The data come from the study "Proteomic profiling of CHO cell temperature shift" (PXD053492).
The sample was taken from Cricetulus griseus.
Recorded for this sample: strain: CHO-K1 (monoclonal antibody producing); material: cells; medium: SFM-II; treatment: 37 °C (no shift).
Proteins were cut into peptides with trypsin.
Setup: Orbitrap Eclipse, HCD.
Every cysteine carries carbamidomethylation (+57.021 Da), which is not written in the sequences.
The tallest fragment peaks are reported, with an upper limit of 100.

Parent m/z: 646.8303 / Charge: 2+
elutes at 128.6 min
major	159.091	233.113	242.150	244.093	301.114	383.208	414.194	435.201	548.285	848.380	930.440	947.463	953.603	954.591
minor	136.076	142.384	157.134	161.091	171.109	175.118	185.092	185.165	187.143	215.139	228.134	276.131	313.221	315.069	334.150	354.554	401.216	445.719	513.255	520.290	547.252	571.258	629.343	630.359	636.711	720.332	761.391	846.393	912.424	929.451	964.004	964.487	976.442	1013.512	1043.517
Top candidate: LTWFVNEGLVD, probability 99%
Molecular formula: C61H89N13O18 | Calculated monoisotopic mass: 1291.6449 Da | Precursor error: +0.9 ppm | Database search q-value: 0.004 | Observed mass: 1291.646 Da | Order not shown by the fragments: L1-T2, V5-N6, E7-G8, V10-D11
Fragment annotation:
mz,ion
159.091,W immonium
187.143,a2
215.139,b2
233.113,y2
301.114,NEG internal
383.208,b3-H2O
401.216,b3
414.194,NEGL internal
435.201,TWF internal
520.290,a4
548.285,b4
629.343,b5-H2O
761.391,b6
929.451,b8-H2O
930.440,b8-NH3
947.463,b8
1043.517,b9-NH3